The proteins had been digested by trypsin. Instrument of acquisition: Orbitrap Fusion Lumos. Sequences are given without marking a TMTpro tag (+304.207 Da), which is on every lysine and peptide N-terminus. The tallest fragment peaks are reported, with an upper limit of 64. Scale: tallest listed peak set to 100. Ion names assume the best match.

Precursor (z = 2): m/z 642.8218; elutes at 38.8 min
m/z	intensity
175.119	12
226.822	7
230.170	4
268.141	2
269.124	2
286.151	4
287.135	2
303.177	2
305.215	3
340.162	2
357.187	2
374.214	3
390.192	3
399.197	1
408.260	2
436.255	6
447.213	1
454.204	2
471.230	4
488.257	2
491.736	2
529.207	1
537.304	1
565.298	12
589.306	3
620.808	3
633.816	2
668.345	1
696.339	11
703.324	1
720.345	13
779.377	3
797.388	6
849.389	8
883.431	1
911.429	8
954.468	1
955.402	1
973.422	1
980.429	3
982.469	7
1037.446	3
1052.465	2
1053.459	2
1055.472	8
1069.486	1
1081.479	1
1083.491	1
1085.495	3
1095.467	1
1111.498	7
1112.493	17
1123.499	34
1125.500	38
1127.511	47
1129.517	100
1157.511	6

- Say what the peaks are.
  [(175.119, "y1"), (303.177, "y2"), (374.214, "y3"), (488.257, "y4"), (589.306, "y5"), (720.345, "y6"), (849.389, "y7"), (436.255, "b1"), (565.298, "b2"), (696.339, "b3"), (797.388, "b4"), (911.429, "b5"), (982.469, "b6"), (286.151, "y2-NH3"), (357.187, "y3-NH3"), (471.230, "y4-NH3"), (703.324, "y6-NH3"), (779.377, "b4-H2O"), (408.260, "a1"), (537.304, "a2"), (668.345, "a3"), (883.431, "a5"), (954.468, "a6"), (633.816, "precursor-H2O²⁺"), (269.124, "int(TNA-H2O)"), (287.135, "int(TNA)"), (305.215, "whole tag")]

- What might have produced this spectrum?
  MEMTNAQR
Estimated confidence: high
Close rivals: none close

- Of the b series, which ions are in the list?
  b1, b2, b3, b4, b5 and b6.

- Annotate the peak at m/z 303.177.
  The ion y2 gives the peak at m/z 303.177; it corresponds to the last 2 residues (QR), charge 1+.

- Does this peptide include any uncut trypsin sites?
  Missed sites: 0.

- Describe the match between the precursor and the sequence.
  From the calculated m/z, 642.8216, an error of +0.3 ppm follows.